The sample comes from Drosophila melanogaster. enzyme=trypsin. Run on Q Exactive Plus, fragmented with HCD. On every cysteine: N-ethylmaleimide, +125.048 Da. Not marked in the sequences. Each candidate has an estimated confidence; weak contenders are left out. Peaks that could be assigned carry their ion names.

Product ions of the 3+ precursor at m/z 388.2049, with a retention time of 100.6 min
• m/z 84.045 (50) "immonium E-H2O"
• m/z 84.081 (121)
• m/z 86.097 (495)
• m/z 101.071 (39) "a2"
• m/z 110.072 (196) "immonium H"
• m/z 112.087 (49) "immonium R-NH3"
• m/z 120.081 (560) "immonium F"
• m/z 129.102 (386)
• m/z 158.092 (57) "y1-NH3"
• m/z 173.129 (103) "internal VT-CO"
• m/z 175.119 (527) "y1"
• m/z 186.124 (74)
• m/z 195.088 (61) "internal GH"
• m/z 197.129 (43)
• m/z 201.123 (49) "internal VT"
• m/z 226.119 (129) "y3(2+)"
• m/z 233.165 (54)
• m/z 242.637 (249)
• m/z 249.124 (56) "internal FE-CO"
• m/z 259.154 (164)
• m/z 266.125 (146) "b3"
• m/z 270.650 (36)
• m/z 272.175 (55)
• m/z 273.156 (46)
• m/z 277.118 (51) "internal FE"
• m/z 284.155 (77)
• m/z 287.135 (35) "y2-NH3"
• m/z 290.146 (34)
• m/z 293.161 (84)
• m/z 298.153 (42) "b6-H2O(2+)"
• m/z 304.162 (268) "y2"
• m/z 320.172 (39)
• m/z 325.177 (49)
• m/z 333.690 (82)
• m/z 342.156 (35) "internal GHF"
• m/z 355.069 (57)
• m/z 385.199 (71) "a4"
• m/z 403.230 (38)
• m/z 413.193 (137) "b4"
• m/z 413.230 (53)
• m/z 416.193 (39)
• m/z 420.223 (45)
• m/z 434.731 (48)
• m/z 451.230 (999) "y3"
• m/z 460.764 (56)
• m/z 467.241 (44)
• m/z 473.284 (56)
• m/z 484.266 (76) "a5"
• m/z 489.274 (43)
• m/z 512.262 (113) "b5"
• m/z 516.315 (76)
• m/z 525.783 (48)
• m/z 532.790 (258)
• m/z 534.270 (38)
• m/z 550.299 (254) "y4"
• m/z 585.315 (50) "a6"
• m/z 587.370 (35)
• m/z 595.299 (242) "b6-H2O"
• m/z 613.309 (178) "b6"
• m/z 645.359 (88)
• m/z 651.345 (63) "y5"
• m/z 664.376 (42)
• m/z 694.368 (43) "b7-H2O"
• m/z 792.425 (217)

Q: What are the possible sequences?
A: AGHFVTVFER
How sure: secure, 99%
Probably co-isolated: VSGKFELLDR/3 at m/z 388.55, with y2 290.146, y3 403.230, y4 516.315, y5 645.359, y6 792.425